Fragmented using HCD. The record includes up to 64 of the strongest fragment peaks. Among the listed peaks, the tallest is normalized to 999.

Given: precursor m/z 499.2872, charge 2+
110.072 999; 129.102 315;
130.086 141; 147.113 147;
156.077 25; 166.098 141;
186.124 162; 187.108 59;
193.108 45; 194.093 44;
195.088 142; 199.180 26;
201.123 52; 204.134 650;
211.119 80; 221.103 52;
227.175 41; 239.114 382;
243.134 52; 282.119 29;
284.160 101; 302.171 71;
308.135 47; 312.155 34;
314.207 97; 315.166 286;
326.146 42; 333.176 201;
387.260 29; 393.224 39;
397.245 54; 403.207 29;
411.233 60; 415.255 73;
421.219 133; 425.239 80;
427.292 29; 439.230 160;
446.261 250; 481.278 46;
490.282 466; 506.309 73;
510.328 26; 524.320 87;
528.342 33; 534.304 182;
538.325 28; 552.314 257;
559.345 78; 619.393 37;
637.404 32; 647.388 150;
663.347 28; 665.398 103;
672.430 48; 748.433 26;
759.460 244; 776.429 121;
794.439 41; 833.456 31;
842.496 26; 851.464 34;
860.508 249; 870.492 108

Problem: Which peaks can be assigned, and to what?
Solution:
imm. H 110.07
y2 204.13
p-H2O(2+) 490.28
b2 239.11
y1-H2O 129.10
y3-H2O 315.17
b5 552.31
y4 446.26
y8 860.51
y7 759.46
y3 333.18
b5-H2O 534.30
y2-H2O 186.12
b4 439.23
b6-H2O 647.39
y1 147.11
y1-NH3 130.09
b4-H2O 421.22
b7-H2O 776.43
b6 665.40
int(TSL-H2O) 284.16
int(SLI) 314.21
a5 524.32
a2 211.12
y5 559.35
int(TSLI) 415.26
int(TSL) 302.17
a4 411.23
y2-NH3 187.11
b2-H2O 221.10
int(LE) 243.13
int(SL) 201.12
y6 672.43
b3-H2O 308.14
b3 326.15
int(LI) 227.18
b7 794.44
b8 851.46
a6 637.40
b8-H2O 833.46
int(SLIL) 427.29
y8-H2O 842.50
int(LI-CO) 199.18

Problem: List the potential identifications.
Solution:
1. HTSLILEGK: confident, 99%

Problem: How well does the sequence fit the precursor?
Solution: Referenced to the computed m/z of 499.2875, the error is -0.5 ppm.